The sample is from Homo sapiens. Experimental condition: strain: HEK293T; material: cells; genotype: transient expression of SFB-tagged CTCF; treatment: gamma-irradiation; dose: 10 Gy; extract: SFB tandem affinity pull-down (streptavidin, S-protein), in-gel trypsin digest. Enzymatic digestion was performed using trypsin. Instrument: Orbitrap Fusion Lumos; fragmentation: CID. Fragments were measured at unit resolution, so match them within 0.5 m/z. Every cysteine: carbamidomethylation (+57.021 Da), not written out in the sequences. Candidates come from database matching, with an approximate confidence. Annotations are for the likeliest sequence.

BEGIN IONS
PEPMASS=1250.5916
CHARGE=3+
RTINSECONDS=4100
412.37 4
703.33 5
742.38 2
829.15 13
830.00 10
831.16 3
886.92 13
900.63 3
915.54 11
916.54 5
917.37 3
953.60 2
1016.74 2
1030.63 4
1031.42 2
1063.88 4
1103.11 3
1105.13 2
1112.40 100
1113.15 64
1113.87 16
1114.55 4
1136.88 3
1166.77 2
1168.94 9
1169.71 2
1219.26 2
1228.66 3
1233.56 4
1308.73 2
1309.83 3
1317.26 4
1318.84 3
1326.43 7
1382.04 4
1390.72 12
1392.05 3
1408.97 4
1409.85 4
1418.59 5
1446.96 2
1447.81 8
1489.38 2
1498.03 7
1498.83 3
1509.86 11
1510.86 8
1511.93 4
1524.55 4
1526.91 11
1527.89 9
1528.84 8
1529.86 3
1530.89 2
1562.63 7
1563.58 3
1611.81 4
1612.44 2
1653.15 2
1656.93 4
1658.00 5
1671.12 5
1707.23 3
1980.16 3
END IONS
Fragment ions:
y4	412.37
y6	703.33
y8	915.54
y9	1030.63
y14	1658.00
y15^2	886.92
y19^2	1112.40
y23^2	1326.43
y24^2	1390.72
y26^2	1498.03
y27^2	1562.63
y28^2	1611.81
b15	1526.91
b26^2	1418.59
b28^2	1524.55
y23-H2O^2	1317.26
b10-NH3	953.60
b15-NH3	1509.86
y20^2 or y31-H2O^3	1168.94
y8 iso1	916.54
b15-NH3 iso1	1510.86
b15 iso1	1527.89
First choice: VGANGEVETLEQGELPPQEDPSWQ(deam)KDPDYQPPAK
Match probability: 0.65
Other contenders: VGANGEVETLEQGELPPQEDPSWQKDPDYQ(deam)PPAK (confidence 0.05); VGANGEVETLEQGELPPQ(deam)EDPSWQKDPDYQPPAK (confidence 0.05)
These differ only in where the modification sits.
Neutral mass: 3748.753 Da